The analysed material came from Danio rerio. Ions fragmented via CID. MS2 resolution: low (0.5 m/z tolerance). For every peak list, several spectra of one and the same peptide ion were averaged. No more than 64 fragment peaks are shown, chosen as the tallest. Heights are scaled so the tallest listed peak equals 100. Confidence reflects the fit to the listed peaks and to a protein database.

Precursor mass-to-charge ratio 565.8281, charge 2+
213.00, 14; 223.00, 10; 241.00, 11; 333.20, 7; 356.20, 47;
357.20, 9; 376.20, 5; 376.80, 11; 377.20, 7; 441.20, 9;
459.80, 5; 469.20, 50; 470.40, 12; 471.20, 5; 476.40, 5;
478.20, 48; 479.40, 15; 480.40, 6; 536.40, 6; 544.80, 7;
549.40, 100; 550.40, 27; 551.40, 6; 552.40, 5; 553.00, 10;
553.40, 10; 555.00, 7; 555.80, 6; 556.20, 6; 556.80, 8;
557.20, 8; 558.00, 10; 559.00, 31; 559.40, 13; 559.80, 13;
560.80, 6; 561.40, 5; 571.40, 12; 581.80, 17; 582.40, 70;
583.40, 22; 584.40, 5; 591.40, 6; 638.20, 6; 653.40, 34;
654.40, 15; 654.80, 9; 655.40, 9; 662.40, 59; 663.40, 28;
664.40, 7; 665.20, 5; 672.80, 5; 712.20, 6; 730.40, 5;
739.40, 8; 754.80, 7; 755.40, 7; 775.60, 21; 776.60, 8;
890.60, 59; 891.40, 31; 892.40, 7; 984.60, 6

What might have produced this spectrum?
LELLIAEMAK
Match probability: 99%

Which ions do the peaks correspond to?
- b3, 356.20
- b3 iso1, 357.20
- b4, 469.20
- b4 iso1, 470.40
- y4, 478.20
- y4 iso1, 479.40
- y5, 549.40
- y5 iso1, 550.40
- parent-H2O^2+, 556.80
- b5, 582.40
- b5 iso1, 583.40
- b6, 653.40
- b6 iso1, 654.40
- y6, 662.40
- y6 iso1, 663.40
- b9, 984.60

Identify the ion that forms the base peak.
The ion y5 accounts for m/z 549.40: the last 5 residues (AEMAK), charge 1+.

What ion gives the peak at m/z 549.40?
Identity of m/z 549.40: y5 - the last 5 residues (AEMAK), charge 1+.

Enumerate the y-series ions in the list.
y4, y5 and y6.

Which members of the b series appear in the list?
b3, b4, b5, b6 and b9.